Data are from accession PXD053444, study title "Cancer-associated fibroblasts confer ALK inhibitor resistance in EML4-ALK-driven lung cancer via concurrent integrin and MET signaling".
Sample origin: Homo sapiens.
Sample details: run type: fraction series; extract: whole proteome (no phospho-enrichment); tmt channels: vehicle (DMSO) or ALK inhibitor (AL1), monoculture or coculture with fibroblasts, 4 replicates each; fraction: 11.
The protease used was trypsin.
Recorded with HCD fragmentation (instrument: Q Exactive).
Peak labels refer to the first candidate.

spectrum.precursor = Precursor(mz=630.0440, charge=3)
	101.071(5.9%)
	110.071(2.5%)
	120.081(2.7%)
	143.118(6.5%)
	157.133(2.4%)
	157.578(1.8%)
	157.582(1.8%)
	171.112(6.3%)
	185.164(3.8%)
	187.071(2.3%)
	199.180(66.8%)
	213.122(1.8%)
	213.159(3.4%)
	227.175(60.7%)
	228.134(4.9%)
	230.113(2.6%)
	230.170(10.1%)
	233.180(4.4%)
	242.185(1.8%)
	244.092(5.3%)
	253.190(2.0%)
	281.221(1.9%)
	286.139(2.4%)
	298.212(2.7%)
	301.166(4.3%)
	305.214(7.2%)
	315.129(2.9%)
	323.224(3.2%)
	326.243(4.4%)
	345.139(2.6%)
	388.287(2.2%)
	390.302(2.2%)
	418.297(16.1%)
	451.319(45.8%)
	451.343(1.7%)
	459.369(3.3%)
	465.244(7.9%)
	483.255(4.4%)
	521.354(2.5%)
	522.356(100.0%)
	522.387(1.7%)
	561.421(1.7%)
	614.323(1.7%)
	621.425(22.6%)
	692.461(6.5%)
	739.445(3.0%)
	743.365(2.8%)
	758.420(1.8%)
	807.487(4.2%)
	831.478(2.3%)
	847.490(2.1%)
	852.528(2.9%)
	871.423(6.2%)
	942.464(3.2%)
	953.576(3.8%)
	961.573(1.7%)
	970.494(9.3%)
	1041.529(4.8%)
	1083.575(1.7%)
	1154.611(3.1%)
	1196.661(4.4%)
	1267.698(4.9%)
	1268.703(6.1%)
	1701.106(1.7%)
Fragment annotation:
451.32 y1 +K(+304.21)
522.36 y2 +A
621.43 y3 +V
692.46 y4 +A
807.49 y5 +D
831.48 y12++
227.18 b2 +IL
326.24 b3 +V
739.45 b6 +QER
852.53 b7 +L
953.58 b8 +T
1196.66 b10 +QD
1267.70 b11 +A
199.18 a2
143.12 int. AV-CO
171.11 int. AV
185.16 int. LV-CO
187.07 int. DA
213.16 int. LV
228.13 int. VQ
230.11 int. TQ
244.09 int. QD
286.14 int. DAV
315.13 int. QDA
345.14 int. TQD
101.07 imm(Q)
305.21 intact tag
1268.70 b11 13C
Candidate sequences:
- ILVQERLTQDAVAK(+304.21) - firm, 99%
Mass error: -0.7 ppm
Intensity explained: 76%
Bond coverage: 10 of 13
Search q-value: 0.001
Protein match: RNA transcription, translation and transport factor protein (RTRAF, Q9Y224)
Organism: Homo sapiens
Measured neutral mass: 1887.110 Da
Order taken from the database: Q4-R6